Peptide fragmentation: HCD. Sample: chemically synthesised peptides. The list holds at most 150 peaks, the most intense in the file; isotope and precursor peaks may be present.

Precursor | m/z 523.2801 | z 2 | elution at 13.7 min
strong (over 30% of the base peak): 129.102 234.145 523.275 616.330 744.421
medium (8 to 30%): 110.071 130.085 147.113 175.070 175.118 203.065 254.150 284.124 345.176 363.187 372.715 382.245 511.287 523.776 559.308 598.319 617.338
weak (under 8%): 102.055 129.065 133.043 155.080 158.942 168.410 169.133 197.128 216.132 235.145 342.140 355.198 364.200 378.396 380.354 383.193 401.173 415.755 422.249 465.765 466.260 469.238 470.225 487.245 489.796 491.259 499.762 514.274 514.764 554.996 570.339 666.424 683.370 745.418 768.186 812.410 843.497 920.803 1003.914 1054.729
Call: DSVKGPVESK
Est. probability: 99%
PTMs: none
Calculated monoisotopic mass: 1044.5451 Da
Mass error: +0.5 ppm
Explained intensity: 81%
Cleavages seen: 8 of 9
Measured neutral mass: 1044.546 Da
Residues whose order the peaks leave open: P6-V7
What each peak is: 102.055 = imm(E), 129.102 = y1-H2O, 130.085 = y1-NH3, 147.113 = y1, 155.080 = int(GP), 169.133 = int(PV-CO), 175.070 = a2, 197.128 = int(PV), 203.065 = b2, 216.132 = y2-H2O, 234.145 = y2, 235.145 = y2 isotope, 254.150 = int(GPV), 284.124 = b3-H2O, 345.176 = y3-H2O, 363.187 = y3, 364.200 = y7-NH3 2+, 372.715 = y7 2+, 382.245 = int(VKGP), 383.193 = int(GPVE), 422.249 = y8 2+, 465.765 = y9 2+, 469.238 = b5-H2O, 470.225 = b5-NH3, 487.245 = b5, 514.274 = precursor-H2O 2+, 514.764 = precursor-NH3 2+, 523.275 = precursor 2+, 523.776 = precursor 2+ isotope, 559.308 = y5, 598.319 = y6-H2O, 616.330 = y6, 617.338 = y6 isotope, 683.370 = b7, 744.421 = y7, 745.418 = y7 isotope, 812.410 = b8, 843.497 = y8